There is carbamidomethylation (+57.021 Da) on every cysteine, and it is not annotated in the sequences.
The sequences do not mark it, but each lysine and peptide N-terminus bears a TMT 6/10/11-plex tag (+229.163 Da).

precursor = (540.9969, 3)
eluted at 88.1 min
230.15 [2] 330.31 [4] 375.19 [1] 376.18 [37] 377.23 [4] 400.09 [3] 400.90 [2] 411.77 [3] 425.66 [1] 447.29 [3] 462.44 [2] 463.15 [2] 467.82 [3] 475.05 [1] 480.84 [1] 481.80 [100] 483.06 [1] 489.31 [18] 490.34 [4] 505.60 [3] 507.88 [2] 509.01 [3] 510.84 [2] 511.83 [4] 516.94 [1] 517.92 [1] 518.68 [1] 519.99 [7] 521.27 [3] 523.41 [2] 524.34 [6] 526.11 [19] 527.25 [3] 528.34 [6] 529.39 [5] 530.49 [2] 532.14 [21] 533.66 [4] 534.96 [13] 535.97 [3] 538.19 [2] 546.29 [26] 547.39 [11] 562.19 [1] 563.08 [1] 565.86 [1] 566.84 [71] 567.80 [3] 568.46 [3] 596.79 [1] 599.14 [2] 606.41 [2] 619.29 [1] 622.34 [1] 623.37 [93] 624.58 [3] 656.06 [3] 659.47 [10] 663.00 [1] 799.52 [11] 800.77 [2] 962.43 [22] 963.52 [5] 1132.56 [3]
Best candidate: GEIAQAYIGLK [near certain, 99%]
Mods: only the fixed ones | Formula: C69[13C]8H127N15[15N]2O20 | Calculated monoisotopic mass: 1619.9652 Da | Error: +2.2 ppm | Intensity explained: 77% | Bond coverage: 6 of 10 | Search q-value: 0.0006 | Measured neutral mass: 1619.969 Da
Assignments: 481.80 b7^2, 623.37 b10^2, 566.84 b9^2, 376.18 y1, 546.29 y3, 962.43 b7, 489.31 y2, 534.96 parent-H2O^3, 799.52 b6, 547.39 y3 isotope, 659.47 y4, 528.34 y3-H2O, 963.52 b7 isotope, 330.31 y4^2, 377.23 y1 isotope, 490.34 y2 isotope, 400.09 b6^2, 447.29 y6^2, 1132.56 b9, 411.77 y5^2

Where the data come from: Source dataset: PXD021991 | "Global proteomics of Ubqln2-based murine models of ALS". The study's record names Homo sapiens and Mus musculus. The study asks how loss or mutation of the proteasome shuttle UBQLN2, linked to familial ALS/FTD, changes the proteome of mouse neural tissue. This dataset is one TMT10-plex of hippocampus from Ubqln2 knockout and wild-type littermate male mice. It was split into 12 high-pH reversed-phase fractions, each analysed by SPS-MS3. Recorded for this sample: material: hippocampus; tmt channels: Ubqln2 knockout and wild type littermates mixed; method: TMT10-plex SPS-MS3, Orbitrap Fusion; fraction: 2. Proteins were proteolysed with trypsin. Precursors were fragmented using CID. The fragment scans are low resolution (about ±0.5 m/z).